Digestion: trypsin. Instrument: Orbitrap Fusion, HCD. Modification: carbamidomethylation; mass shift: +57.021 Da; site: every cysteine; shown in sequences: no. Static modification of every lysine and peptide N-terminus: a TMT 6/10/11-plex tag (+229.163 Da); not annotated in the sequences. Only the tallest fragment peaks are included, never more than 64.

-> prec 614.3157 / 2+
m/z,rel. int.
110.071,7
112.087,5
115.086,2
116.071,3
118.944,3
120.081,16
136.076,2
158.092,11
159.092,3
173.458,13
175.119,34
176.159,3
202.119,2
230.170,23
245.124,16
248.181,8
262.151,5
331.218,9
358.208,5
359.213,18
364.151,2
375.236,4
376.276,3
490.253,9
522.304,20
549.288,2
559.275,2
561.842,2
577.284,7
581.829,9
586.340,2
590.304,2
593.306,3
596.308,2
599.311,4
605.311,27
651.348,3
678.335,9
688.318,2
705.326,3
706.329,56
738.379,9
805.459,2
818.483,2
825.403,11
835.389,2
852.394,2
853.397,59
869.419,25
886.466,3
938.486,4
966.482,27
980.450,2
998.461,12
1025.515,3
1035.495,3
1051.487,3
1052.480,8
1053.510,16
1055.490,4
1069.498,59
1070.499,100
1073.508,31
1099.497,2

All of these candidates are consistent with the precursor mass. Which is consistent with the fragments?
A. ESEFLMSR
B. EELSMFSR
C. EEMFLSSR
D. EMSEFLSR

EMSEFLSR, option D. Looking at matched b and y ions, we get 6 for A, 6 for B, 6 for C and 14 for D.

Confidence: 0.99
Explained peaks:
mz,ion
175.119,y1
262.151,y2
375.236,y3
522.304,y4
651.348,y5
738.379,y6
869.419,y7
359.213,b1
490.253,b2
577.284,b3
706.329,b4
853.397,b5
966.482,b6
1053.510,b7
158.092,y1-NH3
245.124,y2-NH3
358.208,y3-NH3
852.394,y7-NH3
559.275,b3-H2O
688.318,b4-H2O
835.389,b5-H2O
1035.495,b7-H2O
331.218,a1
549.288,a3
678.335,a4
825.403,a5
938.486,a6
1025.515,a7
605.311,prec-H2O++
364.151,int. SEF
112.087,immonium R-NH3
120.081,immonium F
230.170,whole tag